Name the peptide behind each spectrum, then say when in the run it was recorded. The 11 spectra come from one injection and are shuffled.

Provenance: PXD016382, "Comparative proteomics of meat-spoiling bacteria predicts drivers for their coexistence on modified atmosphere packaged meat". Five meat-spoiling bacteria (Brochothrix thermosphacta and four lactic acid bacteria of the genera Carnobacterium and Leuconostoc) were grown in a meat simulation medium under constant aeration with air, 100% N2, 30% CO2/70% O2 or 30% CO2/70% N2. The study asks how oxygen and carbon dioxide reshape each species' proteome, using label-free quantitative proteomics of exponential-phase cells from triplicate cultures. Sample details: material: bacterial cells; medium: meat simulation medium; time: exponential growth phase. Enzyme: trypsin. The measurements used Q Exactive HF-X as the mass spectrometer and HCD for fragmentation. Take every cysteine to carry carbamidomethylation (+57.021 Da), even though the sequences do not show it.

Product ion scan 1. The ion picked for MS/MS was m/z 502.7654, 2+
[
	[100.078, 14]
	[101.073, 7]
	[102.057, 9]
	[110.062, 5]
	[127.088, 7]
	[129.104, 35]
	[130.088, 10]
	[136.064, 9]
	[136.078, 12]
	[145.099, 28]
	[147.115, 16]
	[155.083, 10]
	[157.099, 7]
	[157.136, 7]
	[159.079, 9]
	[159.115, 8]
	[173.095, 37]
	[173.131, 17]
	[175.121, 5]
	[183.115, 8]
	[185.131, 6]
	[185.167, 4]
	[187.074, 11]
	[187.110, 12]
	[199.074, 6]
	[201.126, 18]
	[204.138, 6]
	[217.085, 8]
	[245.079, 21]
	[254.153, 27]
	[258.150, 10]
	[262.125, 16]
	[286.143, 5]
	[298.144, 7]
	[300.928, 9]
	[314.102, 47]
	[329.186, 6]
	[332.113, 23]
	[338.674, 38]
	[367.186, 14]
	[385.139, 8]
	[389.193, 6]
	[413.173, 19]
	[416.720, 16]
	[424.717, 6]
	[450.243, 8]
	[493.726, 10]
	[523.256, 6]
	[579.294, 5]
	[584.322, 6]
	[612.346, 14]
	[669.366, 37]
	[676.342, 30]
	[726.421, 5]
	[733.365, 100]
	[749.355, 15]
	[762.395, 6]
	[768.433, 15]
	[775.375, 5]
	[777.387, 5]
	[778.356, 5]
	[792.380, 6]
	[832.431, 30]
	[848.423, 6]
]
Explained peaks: 733.365 y7; 338.674 y6++; 173.095 b2; 669.366 y7-CH4SO; 129.104 y1-H2O; 676.342 y6; 832.431 y8; 145.099 a2; 254.153 b3-H2O; 201.126 internal TV; 173.131 internal TV-CO; 416.720 y8++; 147.115 y1; 768.433 y8-CH4SO; 612.346 y6-CH4SO; 367.186 y7++; 258.150 internal TVG; 155.083 b2-H2O; 130.088 y1-NH3; 102.057 immonium E; 183.115 internal TV-H2O; 450.243 y4; 157.099 internal VG; 329.186 b4
Match: ATVGPEM(ox)GVK
Confidence: high
Elution time: 27.0 minutes

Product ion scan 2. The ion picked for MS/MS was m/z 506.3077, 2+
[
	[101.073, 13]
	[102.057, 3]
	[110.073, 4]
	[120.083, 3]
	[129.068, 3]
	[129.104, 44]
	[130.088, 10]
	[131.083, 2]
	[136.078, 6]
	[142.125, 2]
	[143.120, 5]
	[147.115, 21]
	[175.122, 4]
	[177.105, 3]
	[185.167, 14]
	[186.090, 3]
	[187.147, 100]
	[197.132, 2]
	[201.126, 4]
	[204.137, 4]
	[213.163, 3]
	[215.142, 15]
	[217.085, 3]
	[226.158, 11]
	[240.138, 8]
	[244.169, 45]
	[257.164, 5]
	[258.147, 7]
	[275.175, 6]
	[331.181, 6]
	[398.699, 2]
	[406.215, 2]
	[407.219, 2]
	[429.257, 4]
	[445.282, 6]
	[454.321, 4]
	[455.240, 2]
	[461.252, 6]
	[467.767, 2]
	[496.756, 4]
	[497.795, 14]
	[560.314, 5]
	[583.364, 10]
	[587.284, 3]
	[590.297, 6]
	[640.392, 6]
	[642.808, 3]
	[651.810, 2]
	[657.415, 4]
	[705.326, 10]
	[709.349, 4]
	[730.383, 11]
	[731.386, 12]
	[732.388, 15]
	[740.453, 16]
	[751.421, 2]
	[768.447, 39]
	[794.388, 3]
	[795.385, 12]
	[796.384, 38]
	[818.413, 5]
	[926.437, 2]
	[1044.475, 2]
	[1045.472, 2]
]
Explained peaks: 244.169 y2; 129.104 y1-H2O; 768.447 b7; 147.115 y1; 740.453 a7; 497.795 prec-NH3++; 101.073 immonium Q; 226.158 y2-H2O; 130.088 y1-NH3; 583.364 b5; 640.392 b6; 454.321 b4; 102.057 immonium E; 751.421 b7-NH3
Match: RIAIEGQPK
Confidence: high
Looks chimeric with: QKMDAQLDESQAR/3 at m/z 507.25, with 175.122 y1; 257.164 b2; 461.252 y4; 590.297 y5; 705.326 y6; 818.413 y7
Elution time: 28.8 minutes

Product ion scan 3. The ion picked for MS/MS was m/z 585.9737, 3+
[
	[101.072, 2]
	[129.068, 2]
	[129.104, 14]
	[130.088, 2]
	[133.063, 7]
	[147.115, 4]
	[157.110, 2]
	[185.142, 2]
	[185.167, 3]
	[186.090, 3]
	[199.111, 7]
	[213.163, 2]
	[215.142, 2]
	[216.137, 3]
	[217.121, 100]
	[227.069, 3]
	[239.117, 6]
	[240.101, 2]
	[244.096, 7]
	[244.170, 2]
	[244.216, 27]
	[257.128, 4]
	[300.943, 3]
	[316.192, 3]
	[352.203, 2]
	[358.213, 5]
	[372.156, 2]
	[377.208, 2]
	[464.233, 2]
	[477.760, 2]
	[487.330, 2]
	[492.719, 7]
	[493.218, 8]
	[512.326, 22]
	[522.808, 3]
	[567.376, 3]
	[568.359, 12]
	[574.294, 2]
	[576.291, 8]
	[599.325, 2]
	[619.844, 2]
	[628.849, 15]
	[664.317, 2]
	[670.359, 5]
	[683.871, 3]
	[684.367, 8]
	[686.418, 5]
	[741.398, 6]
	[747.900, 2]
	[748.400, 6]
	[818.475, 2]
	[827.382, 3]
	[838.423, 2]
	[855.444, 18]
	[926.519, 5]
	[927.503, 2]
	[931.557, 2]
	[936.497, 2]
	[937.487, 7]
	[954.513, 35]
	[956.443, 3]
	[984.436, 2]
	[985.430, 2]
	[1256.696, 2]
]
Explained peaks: 628.849 y11++; 129.104 y1-H2O; 684.367 y12-NH3++; 244.096 b2; 748.400 y13-NH3++; 686.418 y6; 147.115 y1; 227.069 b2-NH3; 683.871 y12-H2O++; 522.808 y9++; 377.208 y3; 747.900 y13-H2O++; 1256.696 y11; 101.072 immonium Q; 619.844 y11-H2O++; 130.088 y1-NH3; 372.156 b3
Match: DQQQPDTEKPIVTEK
Confidence: high
Elution time: 29.5 minutes

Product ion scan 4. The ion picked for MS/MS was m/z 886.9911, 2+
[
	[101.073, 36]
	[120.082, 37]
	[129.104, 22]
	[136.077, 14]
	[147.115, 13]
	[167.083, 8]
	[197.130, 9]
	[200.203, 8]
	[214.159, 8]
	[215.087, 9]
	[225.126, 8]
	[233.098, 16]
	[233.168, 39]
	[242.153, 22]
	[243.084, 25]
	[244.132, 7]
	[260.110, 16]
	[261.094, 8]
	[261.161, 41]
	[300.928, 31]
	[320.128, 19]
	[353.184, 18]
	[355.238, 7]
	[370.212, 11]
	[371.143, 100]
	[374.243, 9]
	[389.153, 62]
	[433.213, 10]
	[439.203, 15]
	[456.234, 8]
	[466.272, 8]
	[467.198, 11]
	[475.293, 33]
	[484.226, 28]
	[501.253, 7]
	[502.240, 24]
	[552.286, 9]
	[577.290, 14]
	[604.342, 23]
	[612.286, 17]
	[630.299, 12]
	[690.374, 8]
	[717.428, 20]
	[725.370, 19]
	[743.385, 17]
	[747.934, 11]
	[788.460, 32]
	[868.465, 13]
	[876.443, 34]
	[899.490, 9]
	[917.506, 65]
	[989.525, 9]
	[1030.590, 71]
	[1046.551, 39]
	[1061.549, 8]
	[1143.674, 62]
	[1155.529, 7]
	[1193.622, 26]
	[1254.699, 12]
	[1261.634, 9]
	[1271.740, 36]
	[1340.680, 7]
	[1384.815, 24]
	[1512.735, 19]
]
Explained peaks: 371.143 b3-H2O; 1030.590 y9; 917.506 y8; 1143.674 y10; 389.153 b3; 261.161 y2; 1271.740 y11; 101.073 immonium Q; 475.293 y4; 788.460 y7; 484.226 b4-H2O; 243.084 b2-H2O; 1384.815 y12; 502.240 b4; 604.342 y5; 129.104 y1-H2O; 242.153 internal QL; 717.428 y6; 725.370 b6-H2O; 743.385 b6; 612.286 b5-H2O; 233.098 a2; 260.110 internal MQ; 147.115 y1; 1254.699 y11-NH3; 630.299 b5; 370.212 internal QLQ; 747.934 y13-H2O++; 899.490 y8-H2O; 374.243 y3; 214.159 internal QL-CO; 261.094 b2; 355.238 internal LQL; 501.253 internal MQLQ; 244.132 y2-NH3
Match: EMQLQLIEALETLNK
Confidence: high
Looks chimeric with: IFGDFFGLGEISDVEK/2 at m/z 886.95, with 433.213 b4; 577.290 y5; 690.374 y6; 876.443 y8; 989.525 y9; 1046.551 y10; 1193.622 y11; 1512.735 y14
Elution time: 65.0 minutes

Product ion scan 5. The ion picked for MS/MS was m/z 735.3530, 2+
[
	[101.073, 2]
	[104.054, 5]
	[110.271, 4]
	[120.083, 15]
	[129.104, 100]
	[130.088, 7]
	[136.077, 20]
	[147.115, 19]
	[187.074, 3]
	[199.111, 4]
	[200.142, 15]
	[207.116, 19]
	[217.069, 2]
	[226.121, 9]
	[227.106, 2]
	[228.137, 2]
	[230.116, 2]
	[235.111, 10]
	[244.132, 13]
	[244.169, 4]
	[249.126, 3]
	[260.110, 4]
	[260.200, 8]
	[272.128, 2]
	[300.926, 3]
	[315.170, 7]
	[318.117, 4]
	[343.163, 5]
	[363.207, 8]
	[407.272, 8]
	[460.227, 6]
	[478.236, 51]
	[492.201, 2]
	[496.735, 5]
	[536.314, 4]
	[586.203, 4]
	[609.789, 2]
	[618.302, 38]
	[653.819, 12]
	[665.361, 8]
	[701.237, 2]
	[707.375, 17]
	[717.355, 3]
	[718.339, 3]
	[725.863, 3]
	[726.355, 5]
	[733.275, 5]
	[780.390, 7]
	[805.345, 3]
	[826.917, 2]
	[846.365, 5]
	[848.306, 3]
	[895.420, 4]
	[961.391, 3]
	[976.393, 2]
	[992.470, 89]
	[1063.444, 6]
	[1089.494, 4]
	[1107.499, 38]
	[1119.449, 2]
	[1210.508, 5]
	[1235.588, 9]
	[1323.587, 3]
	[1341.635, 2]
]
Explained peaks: 129.104 y1-H2O; 992.470 y8; 478.236 b4; 618.302 y10++; 1107.499 y9; 136.077 immonium Y; 147.115 y1; 207.116 a2; 200.142 internal AK; 120.083 immonium F; 244.132 internal KD; 653.819 y11++; 235.111 b2; 1235.588 y10; 363.207 b3; 665.361 y5; 260.200 y2; 407.272 y3; 130.088 y1-NH3; 780.390 y6; 315.170 internal AKD; 1063.444 b9; 460.227 b4-H2O; 733.275 internal PDDEEF; 496.735 y8++; 1210.508 b10; 726.355 prec-H2O++; 536.314 y4; 1089.494 y9-H2O; 895.420 y7; 586.203 internal PDDEE; 805.345 b7; 1323.587 b11; 609.789 y10-NH3++
Match: YAKDPDDEEFLK
Confidence: high
Elution time: 37.8 minutes

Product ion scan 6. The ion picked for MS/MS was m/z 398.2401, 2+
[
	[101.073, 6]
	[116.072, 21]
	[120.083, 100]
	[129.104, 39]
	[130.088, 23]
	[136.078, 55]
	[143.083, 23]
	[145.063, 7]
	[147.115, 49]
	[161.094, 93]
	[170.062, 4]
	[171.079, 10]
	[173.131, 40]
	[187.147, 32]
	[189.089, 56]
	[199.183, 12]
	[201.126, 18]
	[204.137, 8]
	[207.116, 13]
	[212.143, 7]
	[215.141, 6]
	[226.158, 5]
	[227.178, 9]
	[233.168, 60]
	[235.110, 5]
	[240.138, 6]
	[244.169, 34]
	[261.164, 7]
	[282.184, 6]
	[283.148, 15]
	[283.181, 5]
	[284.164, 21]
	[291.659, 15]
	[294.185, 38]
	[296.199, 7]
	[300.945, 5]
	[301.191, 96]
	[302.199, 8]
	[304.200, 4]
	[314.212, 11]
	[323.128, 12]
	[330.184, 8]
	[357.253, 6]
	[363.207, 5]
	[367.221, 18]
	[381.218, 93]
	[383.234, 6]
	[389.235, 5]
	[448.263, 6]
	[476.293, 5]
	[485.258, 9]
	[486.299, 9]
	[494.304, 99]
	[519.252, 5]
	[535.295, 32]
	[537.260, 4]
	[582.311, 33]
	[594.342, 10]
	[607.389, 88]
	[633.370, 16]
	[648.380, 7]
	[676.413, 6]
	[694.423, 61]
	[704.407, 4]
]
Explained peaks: 120.083 immonium F; 494.304 y4; 381.218 y3; 161.094 a2; 607.389 y5; 694.423 y6; 189.089 b2; 147.115 y1; 173.131 internal SI-CO; 129.104 y1-H2O; 294.185 y2; 130.088 y1-NH3; 284.164 b3-H2O; 201.126 internal SI; 207.116 internal SF-CO; 199.183 internal II-CO; 314.212 internal SII; 171.079 b2-H2O; 227.178 internal II; 296.199 internal SII-H2O; 676.413 y6-H2O; 389.235 prec-H2O++; 476.293 y4-H2O; 363.207 y3-H2O; 235.110 internal SF; 304.200 y5++
Match: TSIISFK
Confidence: high
Elution time: 44.4 minutes

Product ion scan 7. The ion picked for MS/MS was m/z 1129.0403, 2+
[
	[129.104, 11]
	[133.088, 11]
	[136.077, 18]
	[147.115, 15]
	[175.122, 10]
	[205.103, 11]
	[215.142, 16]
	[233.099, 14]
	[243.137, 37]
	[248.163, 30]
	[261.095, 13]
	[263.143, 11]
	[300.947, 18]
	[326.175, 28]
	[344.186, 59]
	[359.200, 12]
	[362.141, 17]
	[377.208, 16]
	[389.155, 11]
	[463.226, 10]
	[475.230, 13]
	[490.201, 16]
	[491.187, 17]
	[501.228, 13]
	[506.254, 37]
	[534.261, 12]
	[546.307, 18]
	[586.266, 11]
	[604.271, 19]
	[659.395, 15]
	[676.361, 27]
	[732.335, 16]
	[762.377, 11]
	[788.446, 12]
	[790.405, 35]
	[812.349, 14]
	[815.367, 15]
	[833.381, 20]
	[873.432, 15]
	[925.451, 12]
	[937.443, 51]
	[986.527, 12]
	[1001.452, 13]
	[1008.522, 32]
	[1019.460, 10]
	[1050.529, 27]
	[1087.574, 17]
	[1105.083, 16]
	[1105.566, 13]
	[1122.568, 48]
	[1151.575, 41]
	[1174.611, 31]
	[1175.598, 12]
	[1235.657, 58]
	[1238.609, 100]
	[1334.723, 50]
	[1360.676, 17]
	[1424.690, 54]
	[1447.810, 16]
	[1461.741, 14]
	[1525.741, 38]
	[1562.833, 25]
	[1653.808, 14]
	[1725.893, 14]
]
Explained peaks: 1238.609 y11; 344.186 b3; 1424.690 y12; 937.443 y8; 1151.575 y10; 1525.741 y13; 243.137 b2; 506.254 y4; 790.405 y7; 1174.611 y11-CH4SO; 248.163 y2; 326.175 b3-H2O; 1050.529 y9; 676.361 y6; 833.381 b7; 604.271 b5; 362.141 internal ETM; 1087.574 y10-CH4SO; 491.187 internal ETME; 732.335 b6; 215.142 a2; 377.208 y3; 490.201 internal TMEQ; 147.115 y1; 815.367 b7-H2O; 233.099 internal TM; 1653.808 y14; 1461.741 y13-CH4SO; 1001.452 b8-H2O; 475.230 b4; 261.095 internal ME; 986.527 y9-CH4SO; 359.200 y3-H2O; 205.103 internal TM-CO; 389.155 internal MEQ; 129.104 y1-H2O; 586.266 b5-H2O; 1019.460 b8
Match: IETMEQTWSTIM(ox)NGLEETK
Confidence: high
Elution time: 60.0 minutes

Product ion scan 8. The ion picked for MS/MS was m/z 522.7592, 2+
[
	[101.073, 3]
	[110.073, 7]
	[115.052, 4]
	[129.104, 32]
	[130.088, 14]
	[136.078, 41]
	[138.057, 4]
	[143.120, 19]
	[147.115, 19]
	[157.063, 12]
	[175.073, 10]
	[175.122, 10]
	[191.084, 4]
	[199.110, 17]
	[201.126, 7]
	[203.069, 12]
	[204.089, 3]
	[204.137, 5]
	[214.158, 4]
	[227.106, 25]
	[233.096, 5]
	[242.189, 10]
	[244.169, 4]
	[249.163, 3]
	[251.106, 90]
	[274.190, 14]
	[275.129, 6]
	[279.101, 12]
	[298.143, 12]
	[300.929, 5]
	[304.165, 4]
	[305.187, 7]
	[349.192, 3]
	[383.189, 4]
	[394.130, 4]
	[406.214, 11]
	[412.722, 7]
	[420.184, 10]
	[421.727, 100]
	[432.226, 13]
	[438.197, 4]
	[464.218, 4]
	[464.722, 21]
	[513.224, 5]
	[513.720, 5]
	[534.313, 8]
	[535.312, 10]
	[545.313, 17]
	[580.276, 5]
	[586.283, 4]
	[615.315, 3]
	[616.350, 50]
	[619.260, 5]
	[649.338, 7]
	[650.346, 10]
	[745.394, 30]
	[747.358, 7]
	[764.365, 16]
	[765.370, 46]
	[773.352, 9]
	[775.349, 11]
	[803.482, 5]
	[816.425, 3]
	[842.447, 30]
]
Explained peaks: 421.727 y7++; 616.350 y5; 745.394 y6; 842.447 y7; 545.313 y4; 432.226 y3; 298.143 internal PEA; 203.069 b2; 175.122 y1; 175.073 a2; 412.722 y7-H2O++; 304.165 y2; 101.073 immonium Q
Match: SDPEAIQER
Confidence: high
Elution time: 27.1 minutes

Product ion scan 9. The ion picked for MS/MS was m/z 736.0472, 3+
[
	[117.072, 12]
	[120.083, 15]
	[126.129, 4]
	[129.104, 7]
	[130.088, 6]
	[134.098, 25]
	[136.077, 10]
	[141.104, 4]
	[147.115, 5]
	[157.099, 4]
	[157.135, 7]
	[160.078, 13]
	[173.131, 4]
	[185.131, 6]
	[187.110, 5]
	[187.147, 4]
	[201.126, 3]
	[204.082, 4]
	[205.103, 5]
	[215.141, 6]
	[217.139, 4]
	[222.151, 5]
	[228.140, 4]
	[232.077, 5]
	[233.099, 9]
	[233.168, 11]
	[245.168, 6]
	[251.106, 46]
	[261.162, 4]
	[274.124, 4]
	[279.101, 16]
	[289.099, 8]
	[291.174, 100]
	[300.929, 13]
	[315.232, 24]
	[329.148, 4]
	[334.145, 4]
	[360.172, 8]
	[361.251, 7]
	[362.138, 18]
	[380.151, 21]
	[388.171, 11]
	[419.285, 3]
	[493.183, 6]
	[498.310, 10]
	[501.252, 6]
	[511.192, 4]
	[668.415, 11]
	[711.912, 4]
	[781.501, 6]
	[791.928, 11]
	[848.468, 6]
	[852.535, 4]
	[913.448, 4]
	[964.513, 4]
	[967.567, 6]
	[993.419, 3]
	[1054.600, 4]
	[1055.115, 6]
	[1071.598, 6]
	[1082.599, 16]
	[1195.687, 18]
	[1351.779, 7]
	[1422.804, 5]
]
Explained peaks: 251.106 a2; 380.151 b3; 1195.687 y11; 362.138 b3-H2O; 1082.599 y10; 279.101 b2; 791.928 y15++; 668.415 y6; 388.171 internal CAGV; 498.310 y4; 136.077 immonium Y; 289.099 internal CAG; 1351.779 y13; 361.251 y3; 129.104 y1-H2O; 130.088 y1-NH3; 493.183 b4-H2O; 967.567 y9; 848.468 y16++; 781.501 y7; 1422.804 y14; 147.115 y1; 511.192 b4; 852.535 y8; 964.513 y18++; 711.912 y14++; 993.419 b9-H2O
Match: DYTMICAGVIDDALAVHTLK
Confidence: high
Elution time: 59.6 minutes

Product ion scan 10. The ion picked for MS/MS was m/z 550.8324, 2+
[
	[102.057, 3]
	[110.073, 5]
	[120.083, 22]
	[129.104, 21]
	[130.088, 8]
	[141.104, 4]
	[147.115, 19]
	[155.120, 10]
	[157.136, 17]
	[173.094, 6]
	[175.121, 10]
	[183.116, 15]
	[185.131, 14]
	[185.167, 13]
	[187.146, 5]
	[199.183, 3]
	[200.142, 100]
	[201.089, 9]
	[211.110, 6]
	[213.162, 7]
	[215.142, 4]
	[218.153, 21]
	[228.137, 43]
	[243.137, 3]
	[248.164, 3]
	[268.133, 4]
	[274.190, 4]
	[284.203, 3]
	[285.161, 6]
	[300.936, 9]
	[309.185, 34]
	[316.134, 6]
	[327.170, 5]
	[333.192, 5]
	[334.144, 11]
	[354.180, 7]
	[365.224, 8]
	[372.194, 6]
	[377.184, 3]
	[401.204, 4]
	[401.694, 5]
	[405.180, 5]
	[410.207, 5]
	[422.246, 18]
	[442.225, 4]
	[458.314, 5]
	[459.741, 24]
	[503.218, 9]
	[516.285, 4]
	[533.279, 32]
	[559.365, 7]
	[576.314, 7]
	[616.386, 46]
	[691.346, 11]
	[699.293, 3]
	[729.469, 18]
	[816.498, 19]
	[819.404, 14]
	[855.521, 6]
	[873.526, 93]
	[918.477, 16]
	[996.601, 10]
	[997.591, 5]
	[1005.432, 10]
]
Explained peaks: 200.142 a2; 873.526 y9; 616.386 y6; 228.137 b2; 816.498 y8; 729.469 y7; 157.136 internal AI-CO; 185.131 internal AI; 185.167 internal IV-CO; 175.121 y1; 354.180 b4-H2O; 213.162 internal IV; 559.365 y5; 173.094 internal TA; 855.521 y9-H2O; 372.194 b4; 285.161 b3; 211.110 b2-NH3; 458.314 y4; 274.190 y2; 268.133 b3-NH3; 284.203 internal AIV
Match: NLGSLGTAIVR
Confidence: high
Elution time: 47.0 minutes

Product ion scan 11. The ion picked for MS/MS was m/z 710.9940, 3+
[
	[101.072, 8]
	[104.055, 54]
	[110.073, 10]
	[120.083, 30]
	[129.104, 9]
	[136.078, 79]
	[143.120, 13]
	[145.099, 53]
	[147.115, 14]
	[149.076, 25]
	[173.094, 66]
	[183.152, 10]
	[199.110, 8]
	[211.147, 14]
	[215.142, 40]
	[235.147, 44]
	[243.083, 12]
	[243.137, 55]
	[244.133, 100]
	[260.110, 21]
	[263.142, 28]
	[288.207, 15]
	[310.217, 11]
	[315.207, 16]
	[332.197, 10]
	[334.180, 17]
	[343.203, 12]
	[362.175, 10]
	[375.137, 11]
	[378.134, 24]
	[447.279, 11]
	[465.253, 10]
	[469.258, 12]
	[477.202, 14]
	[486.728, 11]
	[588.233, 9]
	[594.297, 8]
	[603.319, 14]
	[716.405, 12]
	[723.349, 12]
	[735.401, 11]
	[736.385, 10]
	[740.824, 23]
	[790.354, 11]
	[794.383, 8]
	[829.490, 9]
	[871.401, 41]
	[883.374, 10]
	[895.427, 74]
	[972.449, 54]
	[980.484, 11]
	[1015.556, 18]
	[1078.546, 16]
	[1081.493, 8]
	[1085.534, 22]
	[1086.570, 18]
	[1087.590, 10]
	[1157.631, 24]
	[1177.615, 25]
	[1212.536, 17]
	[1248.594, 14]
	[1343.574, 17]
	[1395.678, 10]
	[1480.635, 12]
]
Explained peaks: 136.078 immonium Y; 972.449 y9; 104.055 immonium M; 871.401 y8; 120.083 immonium F; 378.134 internal DFD; 1085.534 y10; 260.110 b2; 147.115 y1; 477.202 internal DFDV; 1248.594 y11; 243.083 b2-NH3; 469.258 y4; 375.137 b3; 486.728 y9++; 883.374 b7; 110.073 immonium H; 332.197 y3; 1395.678 y12; 362.175 internal FDV; 129.104 y1-H2O; 101.072 immonium Q
Match: MQDFDVFYLTGTDEHGQK
Confidence: high
Looks chimeric with: TAAVPIVHMMDTAAEEGNFK/3 at m/z 711.35, with 173.094 b2; 244.133 b3; 343.203 b4; 465.253 y4; 594.297 y5; 1081.493 y10; 1212.536 y11; 1343.574 y12; 1480.635 y13
Elution time: 54.4 minutes